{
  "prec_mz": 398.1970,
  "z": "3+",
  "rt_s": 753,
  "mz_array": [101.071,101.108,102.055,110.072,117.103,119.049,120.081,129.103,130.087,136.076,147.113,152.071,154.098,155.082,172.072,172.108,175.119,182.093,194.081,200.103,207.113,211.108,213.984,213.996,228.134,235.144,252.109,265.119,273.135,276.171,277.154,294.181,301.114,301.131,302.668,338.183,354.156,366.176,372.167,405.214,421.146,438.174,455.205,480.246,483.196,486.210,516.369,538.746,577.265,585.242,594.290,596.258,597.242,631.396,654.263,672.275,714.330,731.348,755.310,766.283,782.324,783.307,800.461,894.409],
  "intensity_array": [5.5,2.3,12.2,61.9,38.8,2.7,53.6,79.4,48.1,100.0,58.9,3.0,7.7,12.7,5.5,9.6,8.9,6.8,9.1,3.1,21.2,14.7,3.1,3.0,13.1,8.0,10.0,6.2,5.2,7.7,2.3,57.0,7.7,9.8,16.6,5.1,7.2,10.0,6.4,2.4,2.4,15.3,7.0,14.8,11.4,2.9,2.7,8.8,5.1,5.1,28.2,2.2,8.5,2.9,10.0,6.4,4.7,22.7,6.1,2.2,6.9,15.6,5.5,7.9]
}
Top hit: LNAYHNGEFK
Certainty: confident
PTMs: none
Chemical formula: C54H77N15O16
Calculated monoisotopic mass: 1191.5673 Da
Precursor error: +1.6 ppm
Bond coverage: 7 of 9
Stretches of unproven order: L1-N2, G7-E8
Fragment matches: imm(K) 101.108 | imm(E) 102.055 | imm(H) 110.072 | imm(F) 120.081 | y1-H2O+ 129.103 | y1-NH3+ 130.087 | imm(Y) 136.076 | y1+ 147.113 | internal NG 172.072 | b2-NH3+ 211.108 | b2+ 228.134 | internal HN 252.109 | internal YH-CO 273.135 | y2-H2O+ 276.171 | y2-NH3+ 277.154 | y2+ 294.181 | internal NGE 301.114 | internal YH 301.131 | y6++ 366.176 | internal AYH 372.167 | y3-H2O+ 405.214 | internal HNGE 438.174 | y4+ 480.246 | internal NAYH 486.210 | y5-NH3+ 577.265 | y5+ 594.290 | y6+ 731.348 | y7+ 894.409

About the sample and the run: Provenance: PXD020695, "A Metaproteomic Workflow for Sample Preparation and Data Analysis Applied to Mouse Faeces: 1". Experimental condition: organism: mouse gut metagenome; material: faeces. Digested with trypsin. Fragmentation: HCD; instrument: Q Exactive HF.